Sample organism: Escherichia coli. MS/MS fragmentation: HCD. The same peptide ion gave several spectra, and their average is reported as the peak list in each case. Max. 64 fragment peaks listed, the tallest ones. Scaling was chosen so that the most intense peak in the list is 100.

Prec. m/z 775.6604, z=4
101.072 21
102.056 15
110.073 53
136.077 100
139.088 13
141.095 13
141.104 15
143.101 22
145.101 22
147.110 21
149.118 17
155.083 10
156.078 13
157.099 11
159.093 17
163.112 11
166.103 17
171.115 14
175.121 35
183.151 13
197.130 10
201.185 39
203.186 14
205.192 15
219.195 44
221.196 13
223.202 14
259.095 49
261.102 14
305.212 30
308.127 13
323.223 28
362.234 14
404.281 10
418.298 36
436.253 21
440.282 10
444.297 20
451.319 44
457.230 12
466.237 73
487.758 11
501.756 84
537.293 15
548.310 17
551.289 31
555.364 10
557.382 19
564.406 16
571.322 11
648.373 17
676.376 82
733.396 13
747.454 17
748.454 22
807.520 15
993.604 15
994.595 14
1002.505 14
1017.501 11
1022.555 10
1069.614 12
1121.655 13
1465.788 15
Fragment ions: 175.121 y1 +R; 444.297 y4 +GIV; 557.382 y5 +L; 807.520 y7 +HI; 993.604 y9 +GE; 1121.655 y10 +Q; 1465.788 y14; 733.396 y14^2; 418.298 b1 +(+304.21)-L; 555.364 b2 +H; 466.237 b5^2 +TC(+57.02)D; 1002.505 b6 +A; 501.756 b6^2; 551.289 b7^2 +V; 457.230 b5-H2O^2; 308.127 SGY internal; 101.072 imm Q; 102.056 imm E; 110.073 imm H; 136.077 imm Y; 305.212 cleaved tag; 994.595 y9 M+1
Likeliest peptide: (+304.21)-LHTC(+57.02)DAVLSGYLGSAEQGEHILGIVR (prob. 0.90)
PTMs: an iTRAQ 8-plex tag on the N-terminus and carbamidomethylation on C4; Bonds covered: 12 of 25; From protein: Pyridoxal kinase PdxY (pdxY, P77150); Location: 73-98; Species: Escherichia coli; Order not fixed by the main ion series: T3-D5, L8-L12, G13-E16, G18-E19, H20-I21, G23-V25